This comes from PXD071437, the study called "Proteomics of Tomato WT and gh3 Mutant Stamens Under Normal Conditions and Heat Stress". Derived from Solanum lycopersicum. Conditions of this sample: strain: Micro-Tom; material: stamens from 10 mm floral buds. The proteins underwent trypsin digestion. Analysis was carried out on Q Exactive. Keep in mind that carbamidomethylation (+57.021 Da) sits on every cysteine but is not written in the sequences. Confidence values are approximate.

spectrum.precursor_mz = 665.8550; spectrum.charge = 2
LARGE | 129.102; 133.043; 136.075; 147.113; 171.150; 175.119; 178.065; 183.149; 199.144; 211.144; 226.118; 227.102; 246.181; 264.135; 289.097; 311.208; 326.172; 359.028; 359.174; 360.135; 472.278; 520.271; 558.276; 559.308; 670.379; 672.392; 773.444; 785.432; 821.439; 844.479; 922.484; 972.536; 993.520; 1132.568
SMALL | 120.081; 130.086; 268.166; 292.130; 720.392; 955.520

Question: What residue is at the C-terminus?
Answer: K (lysine).

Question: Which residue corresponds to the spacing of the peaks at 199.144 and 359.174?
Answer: They sit 160.030 apart, and that matches cysteine (C) with carbamidomethylation (residue mass 160.031).

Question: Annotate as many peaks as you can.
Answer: y1 +K = 147.113, y2 +V = 246.181, y4 +PE = 472.278, y5 +S = 559.308, y6 +L = 672.392, y7 +T = 773.444, y8 +A = 844.479, y9 +Q = 972.536, y10 +C = 1132.568, b2 +VV = 199.144, b3 +C = 359.174, b5 +QA = 558.276, y1-H2O = 129.102, y1-NH3 = 130.086, y9-NH3 = 955.520, a2 = 171.150, int(PE) = 227.102, int(CQ) = 289.097, int(PEV) = 326.172, int(CQA) = 360.135, C(cam) immonium = 133.043

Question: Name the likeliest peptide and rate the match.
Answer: VVCQATLSPEVK (very strong, 99%)

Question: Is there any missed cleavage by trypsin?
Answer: None.

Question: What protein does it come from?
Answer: Importin N-terminal domain-containing protein (A0A3Q7GW39), residues 623 to 634.

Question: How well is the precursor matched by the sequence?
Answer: The calculated m/z equals 665.8554; accordingly, the error equals -0.6 ppm.